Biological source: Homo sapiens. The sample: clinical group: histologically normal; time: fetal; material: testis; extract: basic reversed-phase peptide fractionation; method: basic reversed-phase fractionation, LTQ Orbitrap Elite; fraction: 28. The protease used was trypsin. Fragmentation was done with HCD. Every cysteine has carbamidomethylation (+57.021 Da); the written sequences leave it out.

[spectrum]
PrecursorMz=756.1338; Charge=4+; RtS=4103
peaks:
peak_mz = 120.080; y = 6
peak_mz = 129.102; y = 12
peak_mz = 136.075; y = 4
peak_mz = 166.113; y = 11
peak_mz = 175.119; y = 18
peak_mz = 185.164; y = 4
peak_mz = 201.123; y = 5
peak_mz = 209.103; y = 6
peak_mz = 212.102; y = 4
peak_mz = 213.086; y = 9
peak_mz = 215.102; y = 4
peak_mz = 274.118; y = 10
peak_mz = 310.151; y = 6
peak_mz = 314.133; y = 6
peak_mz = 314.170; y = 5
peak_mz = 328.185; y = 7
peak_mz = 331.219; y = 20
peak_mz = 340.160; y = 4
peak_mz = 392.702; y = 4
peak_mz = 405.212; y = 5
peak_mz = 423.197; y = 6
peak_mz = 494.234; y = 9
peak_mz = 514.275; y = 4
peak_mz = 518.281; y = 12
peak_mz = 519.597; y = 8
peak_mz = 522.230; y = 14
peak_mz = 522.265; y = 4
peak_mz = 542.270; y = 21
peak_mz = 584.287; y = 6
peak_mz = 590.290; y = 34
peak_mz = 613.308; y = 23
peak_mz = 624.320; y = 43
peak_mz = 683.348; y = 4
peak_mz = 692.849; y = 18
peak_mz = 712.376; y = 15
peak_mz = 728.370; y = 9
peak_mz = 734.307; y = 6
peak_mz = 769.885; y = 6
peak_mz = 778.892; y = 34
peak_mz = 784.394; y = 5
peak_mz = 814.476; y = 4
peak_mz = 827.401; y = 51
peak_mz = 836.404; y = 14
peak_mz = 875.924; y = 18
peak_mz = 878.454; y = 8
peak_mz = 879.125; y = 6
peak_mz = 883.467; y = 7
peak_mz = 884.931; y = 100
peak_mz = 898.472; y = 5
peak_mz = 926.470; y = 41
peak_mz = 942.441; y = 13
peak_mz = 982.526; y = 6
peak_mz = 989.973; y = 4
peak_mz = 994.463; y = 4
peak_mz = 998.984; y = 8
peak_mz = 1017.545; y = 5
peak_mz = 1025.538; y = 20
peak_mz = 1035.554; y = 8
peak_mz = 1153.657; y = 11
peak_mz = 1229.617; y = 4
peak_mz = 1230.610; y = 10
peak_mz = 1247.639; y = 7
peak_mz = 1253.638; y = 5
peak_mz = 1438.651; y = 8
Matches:
- (+43.01)-TFLHAVDVVLDPDTAHPDLFLSEDRR - almost certain
Modified residues: carbamylation on the N-terminus
Elemental formula: C134H205N37O43
Calculated mass: 3020.4992 Da
Mass error: +2.3 ppm
Matched intensity: 85%
Backbone bonds with an ion: 18 of 25
Source protein: Butyrophilin subfamily 2 member A1 (BTN2A1, Q7KYR7)
Position in protein: 323-348
Precursor neutral mass: 3020.506 Da
Order not shown by the fragments: T1-F2, P17-D18, L19-D24
Peak annotations: 175.119 y1, 331.219 y2, 166.113 y2^2, 1035.554 y8, 518.281 y8^2, 1247.639 y10, 624.320 y10^2, 692.849 y11^2, 728.370 y12^2, 778.892 y13^2, 519.597 y13^3, 836.404 y14^2, 884.931 y15^2, 590.290 y15^3, 942.441 y16^2, 998.984 y17^2, 683.348 y24^4, 405.212 b3, 542.270 b4, 613.308 b5, 712.376 b6, 827.401 b7, 926.470 b8, 1025.538 b9, 1253.638 b11, 1017.545 y8-H2O, 1229.617 y10-H2O, 1230.610 y10-NH3, 769.885 y13-H2O^2, 875.924 y15-H2O^2, 989.973 y17-H2O^2, 274.118 b2-H2O, 514.275 a4, 898.472 a8, 201.123 LS internal, 209.103 HA internal, 213.086 DP internal, 215.102 VD internal, 310.151 TAH internal, 314.133 PDT internal, 314.170 VDV internal, 328.185 VLD internal, 423.197 HAVD internal, 522.230 PDTAH internal, 120.080 F immonium